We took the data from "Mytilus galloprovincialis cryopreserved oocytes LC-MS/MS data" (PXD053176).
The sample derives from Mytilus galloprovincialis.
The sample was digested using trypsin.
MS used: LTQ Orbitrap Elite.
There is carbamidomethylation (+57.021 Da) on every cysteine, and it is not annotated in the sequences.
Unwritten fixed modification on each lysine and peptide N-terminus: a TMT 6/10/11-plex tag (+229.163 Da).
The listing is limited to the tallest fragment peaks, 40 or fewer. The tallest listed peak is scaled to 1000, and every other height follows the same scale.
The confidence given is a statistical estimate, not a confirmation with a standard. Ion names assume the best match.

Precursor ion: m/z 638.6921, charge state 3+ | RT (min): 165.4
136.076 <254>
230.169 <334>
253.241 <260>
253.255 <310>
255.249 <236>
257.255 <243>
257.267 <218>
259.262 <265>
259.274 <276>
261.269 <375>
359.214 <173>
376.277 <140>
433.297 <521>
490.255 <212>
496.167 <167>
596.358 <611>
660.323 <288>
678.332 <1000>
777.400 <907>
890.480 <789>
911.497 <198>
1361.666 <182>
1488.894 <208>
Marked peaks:
376.277  y1 +K
433.297  y2 +G
596.358  y3 +Y
911.497  y6 +SDL
359.214  b1 +E
490.255  b2 +M
678.332  b4 +TS
777.400  b5 +V
890.480  b6 +L
660.323  b4-H2O
136.076  imm Y
230.169  tag ion
Top candidate: EMTSVLISDLYGK, 99%
Modifications: only the fixed ones
Calculated monoisotopic mass: 1913.0585 Da
Intensity explained: 66%
Bonds covered: 9 of 12
From protein: Programmed cell death protein 4 (MGAL_10B022127, A0A8B6GZ77)
Protein positions: 207-219
Species: Mytilus galloprovincialis
Neutral mass: 1913.054 Da
Order not fixed by the main ion series: T3-S4, S8-L10